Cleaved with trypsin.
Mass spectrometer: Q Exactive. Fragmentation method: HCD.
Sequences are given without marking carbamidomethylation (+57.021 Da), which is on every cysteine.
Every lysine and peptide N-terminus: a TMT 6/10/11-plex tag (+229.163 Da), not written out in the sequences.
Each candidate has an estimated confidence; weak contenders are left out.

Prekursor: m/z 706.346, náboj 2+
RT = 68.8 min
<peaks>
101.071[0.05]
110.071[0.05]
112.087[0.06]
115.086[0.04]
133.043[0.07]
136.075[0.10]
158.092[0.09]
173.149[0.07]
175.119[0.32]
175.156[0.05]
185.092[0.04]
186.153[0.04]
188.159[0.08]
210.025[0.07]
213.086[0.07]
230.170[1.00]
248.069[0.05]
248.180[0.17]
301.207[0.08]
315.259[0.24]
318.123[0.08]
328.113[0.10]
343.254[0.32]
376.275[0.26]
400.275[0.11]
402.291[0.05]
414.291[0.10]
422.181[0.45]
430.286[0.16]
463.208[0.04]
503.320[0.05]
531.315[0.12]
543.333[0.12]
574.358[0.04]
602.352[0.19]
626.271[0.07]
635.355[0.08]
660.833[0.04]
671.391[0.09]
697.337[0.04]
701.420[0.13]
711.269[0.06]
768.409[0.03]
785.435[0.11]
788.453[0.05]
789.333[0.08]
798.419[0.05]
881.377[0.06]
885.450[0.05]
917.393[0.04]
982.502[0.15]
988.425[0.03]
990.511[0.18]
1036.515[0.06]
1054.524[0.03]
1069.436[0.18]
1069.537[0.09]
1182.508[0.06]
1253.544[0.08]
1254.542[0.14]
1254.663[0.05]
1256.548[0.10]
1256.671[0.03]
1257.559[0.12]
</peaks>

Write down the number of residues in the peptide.
Its length is 11 residues.

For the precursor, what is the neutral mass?
That works out to 1410.677 Da: (m/z − 1.00728) × 2.

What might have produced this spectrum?
LGMAVSSDSCR - 0.99

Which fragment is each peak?
112.09 R-NH3 immonium
133.04 C(cam) immonium
158.09 y1-NH3
175.12 y1
230.17 cleaved tag
315.26 a1
318.12 y2-NH3
343.25 b1
400.28 b2
422.18 y3
503.32 a3
531.32 b3
574.36 a4
602.35 b4
697.34 precursor-H2O^2
701.42 b5
711.27 y6
788.45 b6
881.38 y8
990.51 b8
1069.44 y10
Probable co-eluting peptide: LSPSYGSDK (2+, m/z 706.39): y1 376.28, b2 430.29, y4 635.36, y5 798.42, y6 885.45, y7 982.50, b8 1036.52, y8 1069.54